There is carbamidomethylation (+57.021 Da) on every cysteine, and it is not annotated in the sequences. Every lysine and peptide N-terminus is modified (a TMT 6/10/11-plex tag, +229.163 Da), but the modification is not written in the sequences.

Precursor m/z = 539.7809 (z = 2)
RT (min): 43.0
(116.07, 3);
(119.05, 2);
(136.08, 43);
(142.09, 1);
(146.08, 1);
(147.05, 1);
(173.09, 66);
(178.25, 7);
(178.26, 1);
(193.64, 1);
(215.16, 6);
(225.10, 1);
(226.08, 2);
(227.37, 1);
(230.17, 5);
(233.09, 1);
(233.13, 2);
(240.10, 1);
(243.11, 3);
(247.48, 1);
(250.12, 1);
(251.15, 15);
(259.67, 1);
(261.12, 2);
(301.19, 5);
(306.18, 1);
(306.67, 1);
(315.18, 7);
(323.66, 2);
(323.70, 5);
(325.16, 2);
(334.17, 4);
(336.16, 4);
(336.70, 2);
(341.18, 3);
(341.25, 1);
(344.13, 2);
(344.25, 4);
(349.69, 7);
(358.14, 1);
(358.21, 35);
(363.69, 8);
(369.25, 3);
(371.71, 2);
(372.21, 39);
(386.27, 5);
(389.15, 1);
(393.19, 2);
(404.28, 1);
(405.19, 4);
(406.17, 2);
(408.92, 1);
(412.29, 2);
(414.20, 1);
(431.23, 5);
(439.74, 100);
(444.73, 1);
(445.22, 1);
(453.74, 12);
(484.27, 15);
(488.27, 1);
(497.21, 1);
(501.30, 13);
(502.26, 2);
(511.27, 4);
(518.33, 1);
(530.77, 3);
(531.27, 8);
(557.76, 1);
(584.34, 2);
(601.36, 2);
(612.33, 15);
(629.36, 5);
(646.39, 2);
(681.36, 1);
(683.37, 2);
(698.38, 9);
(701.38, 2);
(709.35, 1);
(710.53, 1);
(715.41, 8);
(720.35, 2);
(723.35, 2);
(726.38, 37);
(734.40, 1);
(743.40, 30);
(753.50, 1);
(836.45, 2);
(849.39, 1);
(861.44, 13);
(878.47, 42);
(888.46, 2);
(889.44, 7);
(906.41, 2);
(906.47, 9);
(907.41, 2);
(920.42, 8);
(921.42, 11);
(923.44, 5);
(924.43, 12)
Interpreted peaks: y_2+ +PG = 173.09, y_3+ +Y = 336.16, b_1+ +R = 386.27, b_2+ +D = 501.30, b_3+ +Q = 629.36, b_4+ +N = 743.40, b_4++ = 372.21, b_5+ +Y = 906.47, b_5++ = 453.74, b_6++ +P = 502.26, b_2-NH3+ = 484.27, b_3-NH3+ = 612.33, b_4-NH3+ = 726.38, b_4-NH3++ = 363.69, b_5-H2O+ = 888.46, b_5-NH3+ = 889.44, b_5-H2O++ = 444.73, b_5-NH3++ = 445.22, a_3+ = 601.36, a_4+ = 715.41, a_5+ = 878.47, precursor-H2O++ = 530.77, precursor-NH3++ = 531.27, internal-YP-CO = 233.13, internal-QN = 243.11, internal-YP = 261.12, internal-DQN = 358.14, internal-QNY = 406.17, imm Y = 136.08, whole tag = 230.17
Leading candidate: RDQNYPG 0.98
Modified residues: only the fixed ones
Chemical formula: C43[13C]4H72N13[15N]O15
Calculated monoisotopic mass: 1077.5406 Da
Precursor error: +6.1 ppm
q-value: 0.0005
Protein: Protease 1 (P15636)
Precursor neutral mass: 1077.547 Da
Cleavage: one end was not made by the enzyme
Residues whose order the peaks leave open: none

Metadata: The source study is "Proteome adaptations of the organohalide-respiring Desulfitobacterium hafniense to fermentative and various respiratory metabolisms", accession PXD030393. Source species: Desulfitobacterium hafniense DCB-2. The sample: strain: DCB-2; material: cells; extract: OFF-Gel peptide fraction; fraction: 06. Cleavage enzyme: trypsin. Instrument = Orbitrap Fusion Lumos; fragmentation = HCD.